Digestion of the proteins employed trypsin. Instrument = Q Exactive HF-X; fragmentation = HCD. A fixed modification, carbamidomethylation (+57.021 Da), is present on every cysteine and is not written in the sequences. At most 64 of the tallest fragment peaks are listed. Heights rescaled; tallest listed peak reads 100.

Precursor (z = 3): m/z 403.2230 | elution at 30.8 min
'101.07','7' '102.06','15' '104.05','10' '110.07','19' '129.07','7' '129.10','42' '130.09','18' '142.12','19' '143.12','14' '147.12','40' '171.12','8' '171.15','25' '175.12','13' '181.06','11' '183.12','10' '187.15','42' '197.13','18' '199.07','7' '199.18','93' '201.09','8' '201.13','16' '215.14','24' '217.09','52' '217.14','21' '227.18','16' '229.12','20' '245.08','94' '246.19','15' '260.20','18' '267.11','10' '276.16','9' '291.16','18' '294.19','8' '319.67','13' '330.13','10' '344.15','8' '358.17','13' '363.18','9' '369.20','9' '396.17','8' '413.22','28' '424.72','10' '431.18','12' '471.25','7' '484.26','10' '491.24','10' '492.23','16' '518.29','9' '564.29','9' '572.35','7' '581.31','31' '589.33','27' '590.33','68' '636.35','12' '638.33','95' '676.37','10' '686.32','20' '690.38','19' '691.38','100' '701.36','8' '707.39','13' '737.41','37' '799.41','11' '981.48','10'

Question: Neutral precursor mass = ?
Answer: M = (m/z − 1.00728) × 3 = 1206.647 Da.

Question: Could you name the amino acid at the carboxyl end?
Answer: K = lysine.

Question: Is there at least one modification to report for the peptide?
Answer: The answer is no.

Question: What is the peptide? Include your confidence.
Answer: {"LIDEVGPAHEK": "98%"}

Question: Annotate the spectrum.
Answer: E immonium (102.06); H immonium (110.07); y1-H2O (129.10); y1-NH3 (130.09); y1 (147.12); a2 (199.18); b2 (227.18); y2 (276.16); y5²⁺ (291.16); y6²⁺ (319.67); internal DEV (344.15); internal IDE (358.17); internal GPAH (363.18); y7²⁺ (369.20); y3 (413.22); y8-H2O²⁺ (424.72); b4 (471.25); y4 (484.26); y9²⁺ (491.24); y5-NH3 (564.29); y5 (581.31); y6 (638.33); y7 (737.41); y9 (981.48)

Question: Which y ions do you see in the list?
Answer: y1, y2, y3, y4, y5, y6, y7 and y9.

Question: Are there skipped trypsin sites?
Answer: Missed cleavages: none.

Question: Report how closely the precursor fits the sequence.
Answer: The calculated m/z is 403.2154, so the error is +18.8 ppm.

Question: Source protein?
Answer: Ribonuclease 3 (rnc, A0A2R8A0L4, Carnobacterium divergens), residues 182 to 192 (shared; other genes: 1).